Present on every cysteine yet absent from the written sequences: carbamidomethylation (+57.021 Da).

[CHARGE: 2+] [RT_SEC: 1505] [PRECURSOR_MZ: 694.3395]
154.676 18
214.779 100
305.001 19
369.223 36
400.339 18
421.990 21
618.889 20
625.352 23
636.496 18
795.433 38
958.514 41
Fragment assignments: y3 +PPR = 369.223; y5 +QQ = 625.352; y7 +GL = 795.433; y8 +Y = 958.514
Candidate: NNNSYGLQQPPR
Probability correct: 90%
Competing matches: n/a
Monoisotopic mass: 1386.6640 Da
Explained intensity: 39%
Cleavages seen: 4 of 11
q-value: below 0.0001
Protein match: ESX-3 secretion system ATPase EccB3 (eccB3, P9WNR3)
Position in protein: 339-350
Protein's organism: Mycobacterium tuberculosis
Order not fixed by the main ion series: N1-S4, G6-L7, P10-R12

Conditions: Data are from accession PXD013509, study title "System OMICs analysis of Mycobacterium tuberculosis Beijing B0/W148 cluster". Sample source (organism): Mycobacterium tuberculosis. Proteogenomic and multi-omics characterisation of Mycobacterium tuberculosis strain RUS_B0, a representative of the Beijing B0/W148 cluster, compared with reference strain H37Rv. Label-free proteomics of cultured cells was combined with genome and RNA-seq data to find expression differences, correct gene start sites and identify new genes; the H37Rv proteome came from a separate dataset. The sample: material: cells; medium: Middlebrook 7H9 with OADC; extract: whole-cell lysate, in-gel trypsin digest. Protease used: trypsin. Mass spectrometer used: Q Exactive.